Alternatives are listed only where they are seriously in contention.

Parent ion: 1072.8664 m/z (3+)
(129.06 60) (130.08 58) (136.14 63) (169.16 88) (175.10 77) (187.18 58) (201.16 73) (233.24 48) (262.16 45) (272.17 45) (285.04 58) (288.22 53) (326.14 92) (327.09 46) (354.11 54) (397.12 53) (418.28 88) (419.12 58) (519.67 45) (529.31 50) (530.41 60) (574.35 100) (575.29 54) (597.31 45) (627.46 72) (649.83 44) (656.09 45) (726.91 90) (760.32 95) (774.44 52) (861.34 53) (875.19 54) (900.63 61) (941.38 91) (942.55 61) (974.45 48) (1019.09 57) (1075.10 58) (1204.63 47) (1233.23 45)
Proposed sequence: LFGATHTVNPNTTDPVEFATELTWGVGVDK
Estimated confidence: 90%
Lower-ranked matches: none in contention
Elemental formula: C145H218N36O47
Explained intensity: 33%
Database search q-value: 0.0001
Species: Mycolicibacterium smegmatis
Peak annotations: 574.35 (y6); 760.32 (y7); 941.38 (b9); 418.28 (y4); 627.46 (b6 or b12++); 942.55 (b9 isotope); 129.06 (y1-H2O); 861.34 (y8); 974.45 (y9); 233.24 (a2); 1204.63 (y11); 262.16 (y2)

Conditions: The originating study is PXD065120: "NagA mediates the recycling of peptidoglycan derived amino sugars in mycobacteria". Sample: Mycolicibacterium smegmatis. Conditions of this sample: material: whole cells; medium: Middlebrook 7H9; time: mid-exponential phase (OD600 0.8); genotype: wild type. Proteins were subjected to digestion with trypsin. The data come from Orbitrap Fusion. Low-resolution MS/MS; allow 0.5 m/z on fragment masses.